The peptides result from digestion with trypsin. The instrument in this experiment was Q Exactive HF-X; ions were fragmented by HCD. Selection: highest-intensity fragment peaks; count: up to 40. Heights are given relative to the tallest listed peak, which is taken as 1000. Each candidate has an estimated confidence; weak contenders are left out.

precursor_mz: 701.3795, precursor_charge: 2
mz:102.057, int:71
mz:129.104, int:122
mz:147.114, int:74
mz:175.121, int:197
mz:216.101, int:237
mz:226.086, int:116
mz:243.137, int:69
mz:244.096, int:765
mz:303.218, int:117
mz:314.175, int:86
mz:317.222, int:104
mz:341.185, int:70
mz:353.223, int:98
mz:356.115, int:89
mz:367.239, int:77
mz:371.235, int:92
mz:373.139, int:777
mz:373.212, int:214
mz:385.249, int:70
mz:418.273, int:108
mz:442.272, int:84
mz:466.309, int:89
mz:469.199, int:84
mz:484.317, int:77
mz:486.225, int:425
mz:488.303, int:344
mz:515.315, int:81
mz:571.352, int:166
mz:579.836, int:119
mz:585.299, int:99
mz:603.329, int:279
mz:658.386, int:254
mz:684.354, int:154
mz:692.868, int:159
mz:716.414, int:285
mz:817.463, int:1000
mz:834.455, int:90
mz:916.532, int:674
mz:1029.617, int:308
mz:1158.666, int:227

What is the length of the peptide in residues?
Length: 12 residues.

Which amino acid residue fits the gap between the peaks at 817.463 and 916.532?
The step is 99.069; valine (V) has residue mass 99.068 and matches it.

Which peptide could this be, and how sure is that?
NEELVTLDGQKR, 0.99

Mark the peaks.
817.463 -> y7, 373.139 -> b3, 244.096 -> b2, 916.532 -> y8, 486.225 -> b4, 488.303 -> y4, 1029.617 -> y9, 716.414 -> y6, 603.329 -> y5, 216.101 -> a2, 1158.666 -> y10, 175.121 -> y1, 692.868 -> precursor-NH3 2+, 579.836 -> y10 2+, 303.218 -> y2, 226.086 -> b2-H2O, 585.299 -> b5, 356.115 -> b3-NH3, 469.199 -> b4-NH3, 515.315 -> y9 2+, 102.057 -> Imm-E, 243.137 -> int(EL)